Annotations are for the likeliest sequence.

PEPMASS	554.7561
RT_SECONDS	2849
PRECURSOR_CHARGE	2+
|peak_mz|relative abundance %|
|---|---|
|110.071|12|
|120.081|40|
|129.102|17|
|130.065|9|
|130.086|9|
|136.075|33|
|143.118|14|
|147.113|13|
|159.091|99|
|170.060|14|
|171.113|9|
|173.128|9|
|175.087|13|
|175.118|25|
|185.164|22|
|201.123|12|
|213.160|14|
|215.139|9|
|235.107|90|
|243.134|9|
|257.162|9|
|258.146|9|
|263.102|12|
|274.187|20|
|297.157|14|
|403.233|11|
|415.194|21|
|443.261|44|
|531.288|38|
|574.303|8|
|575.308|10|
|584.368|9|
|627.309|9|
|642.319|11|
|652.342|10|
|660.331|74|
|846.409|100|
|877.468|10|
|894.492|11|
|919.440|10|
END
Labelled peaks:
| m/z | ion |
|---|---|
| 175.12 | y1 |
| 274.19 | y2 |
| 403.23 | y3 |
| 531.29 | y4 |
| 660.33 | y5 |
| 846.41 | y6 |
| 263.10 | b2 |
| 257.16 | y2-NH3 |
| 642.32 | y5-H2O |
| 415.19 | y6-NH3++ |
| 235.11 | a2 |
| 120.08 | immonium F |
| 159.09 | immonium W |
Leading candidate: DFWEQEVR
How sure: 99%
Chemical formula: C50H69N13O16 | Calculated mass: 1107.4985 Da | Bonds covered: 6 of 7

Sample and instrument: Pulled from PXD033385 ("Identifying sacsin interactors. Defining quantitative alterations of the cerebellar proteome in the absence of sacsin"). Species in the dataset: Homo sapiens and Mus musculus. Experimental condition: strain: C57BL/6; material: cerebellum; genotype: Sacs knockout; extract: whole tissue lysate (8 M urea); method: Orbitrap Exploris 480. Enzyme: trypsin. Fragment ions were generated by HCD.